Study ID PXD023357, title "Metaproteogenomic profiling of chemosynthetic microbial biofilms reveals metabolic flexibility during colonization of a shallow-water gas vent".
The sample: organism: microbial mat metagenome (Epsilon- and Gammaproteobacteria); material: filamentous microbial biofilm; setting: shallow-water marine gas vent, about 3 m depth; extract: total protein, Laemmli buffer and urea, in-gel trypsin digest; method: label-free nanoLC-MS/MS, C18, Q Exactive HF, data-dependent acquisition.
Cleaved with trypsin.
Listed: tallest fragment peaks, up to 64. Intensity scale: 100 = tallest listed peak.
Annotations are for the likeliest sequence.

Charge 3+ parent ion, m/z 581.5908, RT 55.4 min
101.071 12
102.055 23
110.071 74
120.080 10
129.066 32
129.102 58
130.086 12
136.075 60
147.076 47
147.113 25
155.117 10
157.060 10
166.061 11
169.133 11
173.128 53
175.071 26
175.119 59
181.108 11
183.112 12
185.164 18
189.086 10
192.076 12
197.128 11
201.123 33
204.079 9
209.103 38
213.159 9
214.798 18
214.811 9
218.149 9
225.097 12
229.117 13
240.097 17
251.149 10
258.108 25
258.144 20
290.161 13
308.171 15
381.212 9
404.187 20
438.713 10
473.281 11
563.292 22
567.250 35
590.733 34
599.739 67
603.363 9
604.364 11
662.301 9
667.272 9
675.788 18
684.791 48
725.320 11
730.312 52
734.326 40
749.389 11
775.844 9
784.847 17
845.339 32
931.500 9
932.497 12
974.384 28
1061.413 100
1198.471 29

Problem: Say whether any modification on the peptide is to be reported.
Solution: No modification to report.

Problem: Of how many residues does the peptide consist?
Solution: Its length is 15 residues.

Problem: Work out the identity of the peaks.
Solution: y1 at 175.119, y3 at 404.187, y4 at 567.250, y5 at 730.312, y6 at 845.339, y7 at 974.384, y8 at 1061.413, y9 at 1198.471, y9^2+ at 599.739, y11^2+ at 684.791, y12^2+ at 734.326, y13^2+ at 784.847, b2 at 175.071, y9-H2O^2+ at 590.733, y11-H2O^2+ at 675.788, y12-H2O^2+ at 725.320, y13-H2O^2+ at 775.844, b2-H2O at 157.060, b3-H2O at 258.108, a2 at 147.076, internal-TV-CO at 173.128, internal-TV-H2O at 183.112, internal-ST at 189.086, internal-TV at 201.123, internal-HS at 225.097, internal-LH at 251.149, internal-TVG at 258.144, internal-GLH at 308.171, immonium E at 102.055, immonium H at 110.071, immonium Y at 136.075

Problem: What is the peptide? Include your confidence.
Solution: {"SSTVGLHSEDYYNDR": "99%"}